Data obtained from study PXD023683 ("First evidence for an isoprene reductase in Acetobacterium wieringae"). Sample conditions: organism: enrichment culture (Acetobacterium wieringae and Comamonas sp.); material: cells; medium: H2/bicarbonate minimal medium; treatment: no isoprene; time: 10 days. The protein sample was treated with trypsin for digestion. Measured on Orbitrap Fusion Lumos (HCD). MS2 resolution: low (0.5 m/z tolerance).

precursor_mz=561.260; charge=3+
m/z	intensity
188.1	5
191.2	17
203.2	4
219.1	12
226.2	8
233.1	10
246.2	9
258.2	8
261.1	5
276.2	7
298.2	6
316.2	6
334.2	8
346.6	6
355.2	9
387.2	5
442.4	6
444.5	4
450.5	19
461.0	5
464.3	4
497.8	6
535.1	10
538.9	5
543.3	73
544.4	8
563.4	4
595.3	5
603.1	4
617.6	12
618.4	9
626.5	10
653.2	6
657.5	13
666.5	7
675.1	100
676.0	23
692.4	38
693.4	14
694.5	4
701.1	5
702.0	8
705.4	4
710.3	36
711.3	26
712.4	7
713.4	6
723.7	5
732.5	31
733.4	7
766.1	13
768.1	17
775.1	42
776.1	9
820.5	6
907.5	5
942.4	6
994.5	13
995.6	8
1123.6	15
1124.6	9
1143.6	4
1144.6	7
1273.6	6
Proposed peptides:
1) FADPQESSKPMSAMR (almost certain)
Modified residues: none | Matched intensity: 43% | Bonds covered: 11 of 14
Peaks accounted for: {"191.2": "a2", "219.1": "b2", "298.2": "y5²⁺", "316.2": "b3-H2O", "334.2": "b3", "450.5": "y12³⁺", "464.3": "y4", "497.8": "y9²⁺", "595.3": "y5", "626.5": "y11²⁺", "675.1": "y12²⁺", "692.4": "y6", "693.4": "y6+i", "732.5": "y13²⁺", "768.1": "y14²⁺", "820.5": "y7", "907.5": "y8", "994.5": "y9", "995.6": "y9+i", "1123.6": "y10", "1124.6": "y10+i"}